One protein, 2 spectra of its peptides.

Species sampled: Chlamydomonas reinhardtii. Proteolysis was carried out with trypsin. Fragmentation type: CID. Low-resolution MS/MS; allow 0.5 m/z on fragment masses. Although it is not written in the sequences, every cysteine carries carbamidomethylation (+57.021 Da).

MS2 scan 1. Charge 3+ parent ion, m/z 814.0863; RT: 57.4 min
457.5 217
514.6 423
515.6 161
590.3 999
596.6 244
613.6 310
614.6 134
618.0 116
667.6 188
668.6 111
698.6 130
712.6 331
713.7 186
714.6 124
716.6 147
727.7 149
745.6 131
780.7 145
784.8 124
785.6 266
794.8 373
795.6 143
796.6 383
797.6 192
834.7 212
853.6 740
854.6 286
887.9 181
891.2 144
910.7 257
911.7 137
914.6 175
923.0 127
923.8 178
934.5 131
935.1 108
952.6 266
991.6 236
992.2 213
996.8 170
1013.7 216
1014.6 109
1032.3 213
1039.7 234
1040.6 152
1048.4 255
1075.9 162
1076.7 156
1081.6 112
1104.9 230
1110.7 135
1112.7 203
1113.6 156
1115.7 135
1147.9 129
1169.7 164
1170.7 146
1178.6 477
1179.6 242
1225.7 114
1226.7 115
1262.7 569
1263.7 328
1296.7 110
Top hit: MTILNSLVDKFPEVGEAFASGSK
Assignment confidence: 0.99
Explained peaks: y12++ = 590.3; y6 = 596.6; y7 = 667.6; y14++ = 727.7; b14++ = 794.8; y8 = 796.6; y8 13C = 797.6; y16++ = 834.7; y9 = 853.6; b16++ = 887.9; y17++ = 891.2; b17++ = 923.0; y18++ or y10-H2O = 934.5; y10 = 952.6; y19++ = 991.6; b18++ = 996.8; b19++ = 1032.3; y20++ = 1048.4; b20++ = 1075.9; y11 = 1081.6; y21++ = 1104.9; b10 = 1115.7; b22++ = 1147.9; y12 = 1178.6; y12 13C = 1179.6; b11 = 1262.7; b11 13C = 1263.7

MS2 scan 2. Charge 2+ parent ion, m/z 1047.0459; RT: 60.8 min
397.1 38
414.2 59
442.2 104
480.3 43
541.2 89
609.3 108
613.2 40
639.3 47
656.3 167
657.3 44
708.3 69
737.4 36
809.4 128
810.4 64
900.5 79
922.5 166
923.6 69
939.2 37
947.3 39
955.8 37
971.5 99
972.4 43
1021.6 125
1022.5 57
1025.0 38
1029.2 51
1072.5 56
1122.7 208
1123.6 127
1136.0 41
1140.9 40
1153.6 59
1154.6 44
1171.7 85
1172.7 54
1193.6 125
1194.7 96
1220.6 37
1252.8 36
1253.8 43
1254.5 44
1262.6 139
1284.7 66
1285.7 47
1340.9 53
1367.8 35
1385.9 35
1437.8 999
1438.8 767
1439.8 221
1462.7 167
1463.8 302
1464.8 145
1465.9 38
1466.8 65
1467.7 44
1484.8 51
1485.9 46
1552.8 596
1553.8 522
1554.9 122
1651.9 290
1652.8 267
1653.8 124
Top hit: IDNVVDPFATVLTVEFGEK
Assignment confidence: 0.99
Explained peaks: a4 = 414.2; b4 = 442.2; y4 = 480.3; b5 = 541.2; y5 = 609.3; b6-NH3 = 639.3; b6 = 656.3; b6 13C = 657.3; y6 = 708.3; y7 = 809.4; y7 13C = 810.4; b8 = 900.5; y8 = 922.5; y8 13C = 923.6; b9 = 971.5; b9 13C = 972.4; y9 = 1021.6; y9 13C = 1022.5; b10 = 1072.5; y10 = 1122.7; y10 13C = 1123.6; b11-H2O = 1153.6; b11 = 1171.7; b11 13C = 1172.7; y11 = 1193.6; y11 13C = 1194.7; b12 = 1284.7; b12 13C = 1285.7; y12 = 1340.9; b13-H2O = 1367.8; b13 = 1385.9; y13 = 1437.8; y13 13C = 1438.8; b14-H2O = 1466.8; b14 = 1484.8; b14 13C = 1485.9; y14 = 1552.8; y14 13C = 1553.8; y15 = 1651.9; y15 13C = 1652.8

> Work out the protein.
Uncharacterized protein (CHLRE_01g061077v5, A8JCS8).

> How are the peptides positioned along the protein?
IDNVVDPFATVLTVEFGEK (71-89), MTILNSLVDKFPEVGEAFASGSK (141-163).

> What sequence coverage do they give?
A total of 42 of 273 residues (15%).